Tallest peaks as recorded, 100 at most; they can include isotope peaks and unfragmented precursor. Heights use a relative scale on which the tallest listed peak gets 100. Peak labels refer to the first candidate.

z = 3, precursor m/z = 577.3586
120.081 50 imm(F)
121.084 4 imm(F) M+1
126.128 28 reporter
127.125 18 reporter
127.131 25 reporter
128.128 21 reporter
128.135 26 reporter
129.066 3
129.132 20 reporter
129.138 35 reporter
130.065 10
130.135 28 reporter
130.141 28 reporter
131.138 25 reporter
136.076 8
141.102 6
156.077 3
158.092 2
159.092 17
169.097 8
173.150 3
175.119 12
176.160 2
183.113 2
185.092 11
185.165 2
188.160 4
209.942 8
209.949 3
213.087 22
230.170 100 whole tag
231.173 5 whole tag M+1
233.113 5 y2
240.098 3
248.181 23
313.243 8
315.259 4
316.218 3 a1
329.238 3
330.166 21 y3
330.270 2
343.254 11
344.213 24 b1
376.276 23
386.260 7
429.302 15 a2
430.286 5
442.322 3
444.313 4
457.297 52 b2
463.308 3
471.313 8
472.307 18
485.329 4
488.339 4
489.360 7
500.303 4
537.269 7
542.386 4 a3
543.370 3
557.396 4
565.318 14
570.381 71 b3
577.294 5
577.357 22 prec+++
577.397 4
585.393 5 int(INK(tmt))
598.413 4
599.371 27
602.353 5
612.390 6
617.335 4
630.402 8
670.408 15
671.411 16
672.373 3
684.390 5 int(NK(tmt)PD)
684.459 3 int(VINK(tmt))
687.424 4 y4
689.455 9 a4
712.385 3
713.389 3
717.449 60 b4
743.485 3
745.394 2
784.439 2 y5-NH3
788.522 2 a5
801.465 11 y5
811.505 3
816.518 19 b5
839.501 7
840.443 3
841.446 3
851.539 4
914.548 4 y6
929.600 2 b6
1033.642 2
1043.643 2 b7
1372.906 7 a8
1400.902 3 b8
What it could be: {"(tmt)-NILFVINK(tmt)PDV": "confident"}
Molecular formula: C76[13C]8H138N16[15N]2O20
Calculated monoisotopic mass: 1729.0544 Da
Share of listed intensity explained: 64%
Backbone bonds with an ion: 9 of 10
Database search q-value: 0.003
Observed mass: 1729.054 Da
Termini: one end was not made by the enzyme

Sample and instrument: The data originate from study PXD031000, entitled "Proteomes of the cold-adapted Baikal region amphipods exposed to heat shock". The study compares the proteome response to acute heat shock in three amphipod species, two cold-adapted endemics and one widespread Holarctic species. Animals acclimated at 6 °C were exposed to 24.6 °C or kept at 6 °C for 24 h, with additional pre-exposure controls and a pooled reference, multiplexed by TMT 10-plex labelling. The proteins were cleaved with trypsin. Measurements were performed with Q Exactive as the instrument. Fragments with a clear isotope pattern were recalculated as singly charged ions.